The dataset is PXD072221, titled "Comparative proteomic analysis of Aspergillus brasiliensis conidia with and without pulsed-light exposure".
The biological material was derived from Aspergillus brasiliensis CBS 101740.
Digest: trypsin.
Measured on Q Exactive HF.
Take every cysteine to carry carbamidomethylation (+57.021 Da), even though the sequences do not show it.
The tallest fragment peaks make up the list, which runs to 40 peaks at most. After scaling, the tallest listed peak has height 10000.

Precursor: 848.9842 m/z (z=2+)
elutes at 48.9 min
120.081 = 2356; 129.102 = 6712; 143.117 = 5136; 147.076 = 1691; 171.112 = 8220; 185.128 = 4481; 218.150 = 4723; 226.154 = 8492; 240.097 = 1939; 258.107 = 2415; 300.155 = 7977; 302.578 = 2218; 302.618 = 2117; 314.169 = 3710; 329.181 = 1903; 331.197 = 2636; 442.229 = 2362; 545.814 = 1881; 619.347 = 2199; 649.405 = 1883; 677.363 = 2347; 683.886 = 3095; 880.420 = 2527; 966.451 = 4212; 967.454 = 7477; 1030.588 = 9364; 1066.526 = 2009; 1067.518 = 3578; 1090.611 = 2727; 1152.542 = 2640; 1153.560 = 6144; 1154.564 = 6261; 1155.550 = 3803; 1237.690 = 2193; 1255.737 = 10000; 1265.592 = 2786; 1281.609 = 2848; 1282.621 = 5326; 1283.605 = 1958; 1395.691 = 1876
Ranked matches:
- LAEQPKPVVQFLEAK (very high)
Formula: C79H129N19O22; Intensity explained: 38%; Cleavages seen: 7 of 14; Protein's organism: Aspergillus brasiliensis; Stretches of unproven order: L1-A2, P5-K6, P7-Q10, L12-E13, A14-K15
Fragment annotation:
120.081,imm(F)
129.102,y1-H2O
185.128,b2
218.150,y2
314.169,b3
329.181,y3-H2O
442.229,b4
545.814,b10²⁺
619.347,b11²⁺
649.405,int. PKPVVQ
683.886,y12-NH3²⁺
1030.588,y9
1090.611,b10
1237.690,b11
1255.737,y11